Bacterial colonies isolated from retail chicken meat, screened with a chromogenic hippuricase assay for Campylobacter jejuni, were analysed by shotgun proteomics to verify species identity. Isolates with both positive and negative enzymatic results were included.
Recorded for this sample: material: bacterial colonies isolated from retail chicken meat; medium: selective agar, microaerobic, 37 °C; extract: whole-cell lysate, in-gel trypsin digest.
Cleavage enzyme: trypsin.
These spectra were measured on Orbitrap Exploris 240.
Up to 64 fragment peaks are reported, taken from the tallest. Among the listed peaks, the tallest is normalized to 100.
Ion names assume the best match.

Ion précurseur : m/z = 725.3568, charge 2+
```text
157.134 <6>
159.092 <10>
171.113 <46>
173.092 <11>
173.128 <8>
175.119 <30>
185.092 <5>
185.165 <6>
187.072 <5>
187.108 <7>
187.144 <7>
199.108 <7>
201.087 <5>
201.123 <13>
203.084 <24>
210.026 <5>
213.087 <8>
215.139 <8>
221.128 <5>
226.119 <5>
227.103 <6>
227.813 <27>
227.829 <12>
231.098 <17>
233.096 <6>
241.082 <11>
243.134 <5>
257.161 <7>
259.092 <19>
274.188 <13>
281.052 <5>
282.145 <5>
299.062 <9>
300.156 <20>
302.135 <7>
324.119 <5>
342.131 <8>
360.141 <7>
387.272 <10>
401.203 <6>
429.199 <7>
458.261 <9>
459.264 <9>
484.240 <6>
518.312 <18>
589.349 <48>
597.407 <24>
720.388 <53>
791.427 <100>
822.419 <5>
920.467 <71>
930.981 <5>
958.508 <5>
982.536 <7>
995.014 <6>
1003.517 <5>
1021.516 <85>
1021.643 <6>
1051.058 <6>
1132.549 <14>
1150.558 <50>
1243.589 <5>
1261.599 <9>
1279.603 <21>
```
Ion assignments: 175.119 = y1, 274.188 = y2, 387.272 = y3, 518.312 = y4, 589.349 = y5, 720.388 = y6, 791.427 = y7, 920.467 = y8, 1021.516 = y9, 1150.558 = y10, 1279.603 = y11, 171.113 = b2, 300.156 = b3, 429.199 = b4, 257.161 = y2-NH3, 1132.549 = y10-H2O, 1261.599 = y11-H2O, 282.145 = b3-H2O, 401.203 = a4, 173.092 = EA-CO internal, 201.087 = EA internal, 203.084 = AM internal, 213.087 = ET-H2O internal, 215.139 = LE-CO internal, 231.098 = ET internal, 241.082 = EE-H2O internal, 243.134 = LE internal, 259.092 = EE internal, 302.135 = TEA internal, 342.131 = EET-H2O internal, 360.141 = EET internal
Peptide candidates:
  GLEETEAMAMIVR (confidence 0.99)
Elemental formula: C60H104N16O21S2 | Monoisotopic mass: 1448.7003 Da | Mass error: -0.9 ppm | Intensity explained: 74% | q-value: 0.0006